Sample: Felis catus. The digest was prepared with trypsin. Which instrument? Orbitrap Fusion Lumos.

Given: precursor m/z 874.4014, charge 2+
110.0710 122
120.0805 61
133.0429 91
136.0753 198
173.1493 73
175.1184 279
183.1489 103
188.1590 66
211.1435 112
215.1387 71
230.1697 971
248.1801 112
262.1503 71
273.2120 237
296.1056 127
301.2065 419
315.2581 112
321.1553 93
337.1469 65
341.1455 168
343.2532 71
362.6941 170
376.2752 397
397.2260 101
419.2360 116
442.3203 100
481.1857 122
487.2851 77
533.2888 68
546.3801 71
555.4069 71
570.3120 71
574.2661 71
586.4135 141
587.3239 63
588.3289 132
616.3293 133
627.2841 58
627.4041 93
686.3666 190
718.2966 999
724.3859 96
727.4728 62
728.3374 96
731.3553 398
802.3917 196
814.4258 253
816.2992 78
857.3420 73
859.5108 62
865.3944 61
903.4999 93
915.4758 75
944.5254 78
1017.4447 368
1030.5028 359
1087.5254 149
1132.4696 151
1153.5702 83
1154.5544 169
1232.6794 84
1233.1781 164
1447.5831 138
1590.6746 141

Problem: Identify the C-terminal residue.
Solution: R, that is, arginine.

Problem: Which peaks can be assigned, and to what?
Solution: 133.04 -> imm C(cam); 136.08 -> imm Y; 175.12 -> y1; 230.17 -> intact tag; 273.21 -> a1; 301.21 -> b1; 321.16 -> y2-NH3; 481.19 -> y3-NH3; 487.29 -> b2; 588.33 -> a3; 616.33 -> b3; 718.30 -> y5; 731.36 -> b4; 802.39 -> b5; 816.30 -> y6-NH3; 865.39 -> precursor-H2O²⁺; 915.48 -> b6; 1017.44 -> y8; 1030.50 -> b7; 1087.53 -> b8; 1132.47 -> y9; 1447.58 -> y11

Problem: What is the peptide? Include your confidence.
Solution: [TMT6plex]-AWEDALDGYC[Carbamidomethyl]YR
Match confidence: 99%
Could also be: none